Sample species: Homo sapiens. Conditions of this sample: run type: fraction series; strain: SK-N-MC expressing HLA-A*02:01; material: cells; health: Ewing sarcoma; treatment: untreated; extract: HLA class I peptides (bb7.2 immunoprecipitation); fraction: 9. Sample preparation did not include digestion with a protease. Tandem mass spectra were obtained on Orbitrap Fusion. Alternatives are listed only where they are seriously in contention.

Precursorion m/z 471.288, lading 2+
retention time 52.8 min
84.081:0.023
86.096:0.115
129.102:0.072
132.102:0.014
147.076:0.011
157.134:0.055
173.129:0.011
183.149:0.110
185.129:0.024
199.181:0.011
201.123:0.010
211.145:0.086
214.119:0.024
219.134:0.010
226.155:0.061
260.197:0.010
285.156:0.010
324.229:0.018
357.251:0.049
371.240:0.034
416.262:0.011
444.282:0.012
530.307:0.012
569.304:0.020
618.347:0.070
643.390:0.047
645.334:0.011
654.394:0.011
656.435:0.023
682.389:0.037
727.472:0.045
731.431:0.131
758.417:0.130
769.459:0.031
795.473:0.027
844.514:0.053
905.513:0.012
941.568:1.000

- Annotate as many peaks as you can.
  132.10: y1+
260.20: y2+
357.25: y3+
444.28: y4+
618.35: y6+
731.43: y7+
844.51: y8+
211.15: b2+
324.23: b3+
183.15: a2+
941.57: parent+
84.08: immonium K-NH3
86.10: immonium L/I

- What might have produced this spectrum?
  {"PLISSSPKL": "99%"}

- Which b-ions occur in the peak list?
  b2 and b3.

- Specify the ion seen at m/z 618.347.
  The peak at m/z 618.347 belongs to y6+, i.e. the last 6 residues (SSSPKL), charge 1+.

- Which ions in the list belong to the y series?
  y1, y2, y3, y4, y6, y7 and y8.

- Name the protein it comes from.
  Exocyst complex component 5 (EXOC5, O00471), residues 506 to 514.